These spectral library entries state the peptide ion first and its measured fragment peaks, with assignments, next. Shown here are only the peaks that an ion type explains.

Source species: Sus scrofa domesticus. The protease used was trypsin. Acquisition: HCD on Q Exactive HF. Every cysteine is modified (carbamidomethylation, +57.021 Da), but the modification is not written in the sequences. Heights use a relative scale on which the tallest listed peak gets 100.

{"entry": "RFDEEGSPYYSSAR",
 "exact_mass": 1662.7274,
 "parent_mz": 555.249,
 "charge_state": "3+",
 "ms2": [[102.055, 32, "Imm-E"], [112.087, 18, "Imm-R-NH3"], [120.081, 100, "Imm-F"], [136.075, 30, "Imm-Y"], [158.092, 20, "y1-NH3"], [175.119, 68, "y1"], [420.219, 28, "y4"], [548.246, 35, "b4"], [583.284, 41, "y5"], [734.308, 20, "b6"], [746.347, 30, "y6"], [793.347, 21, "a7"], [821.335, 27, "b7"], [843.402, 23, "y7"]]}
Certainty: 0.99

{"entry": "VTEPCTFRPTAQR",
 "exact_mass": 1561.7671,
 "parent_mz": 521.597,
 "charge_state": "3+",
 "ms2": [[101.071, 8, "Imm-Q"], [102.055, 10, "Imm-E"], [120.081, 26, "Imm-F"], [145.097, 15, "internal-TA-CO"], [155.081, 7, "internal-TA-H2O"], [158.092, 5, "y1-NH3"], [173.092, 10, "internal-TA"], [173.128, 16, "a2"], [175.119, 31, "y1"], [183.113, 18, "b2-H2O"], [201.123, 18, "b2"], [203.103, 9, "internal-TE-CO"], [213.087, 6, "internal-TE-H2O"], [231.098, 7, "internal-TE"], [258.090, 5, "internal-PC"], [312.155, 5, "b3-H2O"], [438.244, 8, "y7^2"], [488.768, 10, "y8^2"], [568.782, 16, "y9^2"], [572.312, 16, "y5"], [608.799, 14, "y10-NH3^2"], [617.311, 100, "y10^2"], [672.830, 5, "y11-H2O^2"], [673.326, 6, "y11-H2O^2 isotope"], [681.830, 29, "y11^2"], [732.354, 38, "y12^2"]]}
Certainty: 0.99

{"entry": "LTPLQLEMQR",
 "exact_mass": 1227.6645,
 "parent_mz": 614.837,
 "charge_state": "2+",
 "ms2": [[101.071, 34, "Imm-Q"], [102.055, 15, "Imm-E"], [175.118, 37, "y1"], [187.143, 25, "a2"], [197.131, 13, "b2-H2O"], [215.139, 17, "b2"], [294.181, 22, "b3-H2O"], [339.204, 34, "internal-PLQ"], [434.216, 17, "y3"], [507.774, 15, "y8^2"], [563.257, 38, "y4"], [676.346, 81, "y5"], [787.370, 23, "y6-NH3"], [804.404, 100, "y6"], [917.482, 48, "y7"], [1014.541, 83, "y8"]]}
Certainty: 0.99

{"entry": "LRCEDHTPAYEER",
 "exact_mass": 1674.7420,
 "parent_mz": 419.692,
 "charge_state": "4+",
 "ms2": [[102.055, 14, "Imm-E"], [110.072, 16, "Imm-H"], [136.075, 100, "Imm-Y"], [158.092, 15, "y1-NH3"], [175.119, 40, "y1"], [304.159, 52, "y2"], [406.178, 23, "b6^2"], [415.195, 20, "b10^3"], [433.205, 44, "y3"], [447.699, 19, "b7-H2O^2"], [456.703, 25, "b7^2"], [496.225, 29, "b8-H2O^2"], [596.270, 13, "y4"], [674.291, 13, "b5"]]}
Certainty: 0.99

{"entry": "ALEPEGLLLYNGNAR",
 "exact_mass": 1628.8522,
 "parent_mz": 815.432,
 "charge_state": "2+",
 "ms2": [[136.075, 46, "Imm-Y"], [157.134, 44, "a2"], [175.118, 56, "y1"], [185.128, 48, "b2"], [284.124, 59, "internal-PEG"], [694.326, 85, "y6"], [807.414, 62, "y7"], [920.489, 100, "y8"], [1090.579, 46, "y10"], [1316.675, 60, "y12"]]}
Certainty: 0.99